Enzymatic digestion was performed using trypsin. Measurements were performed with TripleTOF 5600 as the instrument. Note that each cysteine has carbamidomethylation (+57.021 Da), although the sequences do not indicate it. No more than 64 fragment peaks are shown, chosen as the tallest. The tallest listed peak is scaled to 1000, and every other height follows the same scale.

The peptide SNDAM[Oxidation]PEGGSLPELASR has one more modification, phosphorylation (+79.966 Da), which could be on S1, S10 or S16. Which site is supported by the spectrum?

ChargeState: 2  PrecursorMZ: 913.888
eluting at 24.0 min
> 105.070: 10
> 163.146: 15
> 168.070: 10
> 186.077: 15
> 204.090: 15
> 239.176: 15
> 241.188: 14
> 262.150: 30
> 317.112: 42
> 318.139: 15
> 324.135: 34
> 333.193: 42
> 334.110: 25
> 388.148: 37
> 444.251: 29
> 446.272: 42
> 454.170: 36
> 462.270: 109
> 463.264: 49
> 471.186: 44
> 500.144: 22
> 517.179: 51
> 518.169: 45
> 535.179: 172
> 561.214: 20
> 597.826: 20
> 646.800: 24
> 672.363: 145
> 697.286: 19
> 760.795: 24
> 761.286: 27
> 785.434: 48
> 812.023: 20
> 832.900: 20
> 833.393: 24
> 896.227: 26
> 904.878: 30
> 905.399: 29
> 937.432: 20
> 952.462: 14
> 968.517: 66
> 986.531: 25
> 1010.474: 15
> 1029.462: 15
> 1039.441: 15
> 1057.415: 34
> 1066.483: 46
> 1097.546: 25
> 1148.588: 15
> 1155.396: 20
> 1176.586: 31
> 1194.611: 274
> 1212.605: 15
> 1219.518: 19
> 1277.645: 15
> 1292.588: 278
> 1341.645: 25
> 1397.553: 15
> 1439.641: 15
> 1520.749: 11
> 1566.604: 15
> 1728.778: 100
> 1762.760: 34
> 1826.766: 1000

The site is S10, and the peptide is written SNDAM[Oxidation]PEGGS[Phospho]LPELASR. When tested against y3 at 333.193, y4 at 446.272 and y6 at 672.363, the placement at S10 holds and the placement at S16 does not. Take b5 at 535.179, y10 at 1066.483 and y12 at 1292.588: this evidence fits S10 and not S1.

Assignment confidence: 0.99
Annotated peaks:
| m/z | ion |
|---|---|
| 262.150 | y2 |
| 317.112 | b3 |
| 333.193 | y3 |
| 334.110 | int. DAM[Oxidation] |
| 388.148 | b4 |
| 446.272 | y4 |
| 471.186 | b5-CH4SO |
| 517.179 | b5-H2O |
| 535.179 | b5 |
| 646.800 | y12²⁺ |
| 672.363 | y6 |
| 761.286 | b7 |
| 904.878 | parent-H2O²⁺ |
| 952.462 | y8 |
| 968.517 | y10-H3PO4 |
| 1057.415 | b11-H3PO4 |
| 1066.483 | y10 |
| 1097.546 | y11-H3PO4 |
| 1155.396 | b11 |
| 1194.611 | y12-H3PO4 |
| 1292.588 | y12 |
| 1341.645 | y13-H3PO4 |
| 1439.641 | y13 |
| 1826.766 | parent |